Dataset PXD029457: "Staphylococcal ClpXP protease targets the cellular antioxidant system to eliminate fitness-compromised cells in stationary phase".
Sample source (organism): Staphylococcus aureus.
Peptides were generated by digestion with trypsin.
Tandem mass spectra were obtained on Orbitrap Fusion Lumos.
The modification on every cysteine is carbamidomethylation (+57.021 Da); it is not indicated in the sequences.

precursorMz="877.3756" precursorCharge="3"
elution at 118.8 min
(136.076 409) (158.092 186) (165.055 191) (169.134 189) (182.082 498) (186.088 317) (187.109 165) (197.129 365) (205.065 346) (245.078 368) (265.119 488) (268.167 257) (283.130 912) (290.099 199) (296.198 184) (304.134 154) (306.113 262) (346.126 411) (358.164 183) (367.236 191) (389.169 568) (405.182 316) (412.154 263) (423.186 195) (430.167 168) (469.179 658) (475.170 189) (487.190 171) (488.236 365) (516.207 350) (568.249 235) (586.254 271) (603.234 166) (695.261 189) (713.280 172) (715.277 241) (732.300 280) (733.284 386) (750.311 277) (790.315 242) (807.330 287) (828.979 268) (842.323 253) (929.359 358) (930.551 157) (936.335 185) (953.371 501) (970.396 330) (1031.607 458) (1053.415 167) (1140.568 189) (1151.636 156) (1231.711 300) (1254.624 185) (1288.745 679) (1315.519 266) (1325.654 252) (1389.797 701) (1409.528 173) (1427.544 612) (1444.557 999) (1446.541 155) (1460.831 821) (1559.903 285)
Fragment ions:
182.082: y1
283.130: y2
430.167: y3
487.190: y4
586.254: y5
186.088: b2
516.207: b5
603.234: b6
750.311: b7
807.330: b8
970.396: b9
1315.519: b12
1444.557: b13
265.119: y2-H2O
412.154: y3-H2O
423.186: y4-CH4SO
469.179: y4-H2O
568.249: y5-H2O
732.300: b7-H2O
733.284: b7-NH3
790.315: b8-NH3
953.371: b9-NH3
1427.544: b13-NH3
158.092: a2
187.109: int(VS)
205.065: int(GM(ox))
245.078: int(ED)
290.099: int(SSD)
304.134: int(VGM(ox))
306.113: int(GM(ox)T)
346.126: int(TED)
358.164: int(DEI)
389.169: int(VSSD)
405.182: int(VGM(ox)T)
475.170: int(TEDE)
136.076: imm. Y
Possible peptides:
- NASNESFGYTEDEIVSSDVVGM(ox)TY [firm]
Modifications: oxidation on M22
Molecular formula: C111H164N26O46S
Calculated monoisotopic mass: 2629.1014 Da
Backbone bonds with an ion: 13 of 23
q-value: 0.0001
Neutral mass: 2629.105 Da
Cleavage: one end was not made by the enzyme
Residues the ladder does not order: N1-A2, S3-E5, T10-D12, I14-V19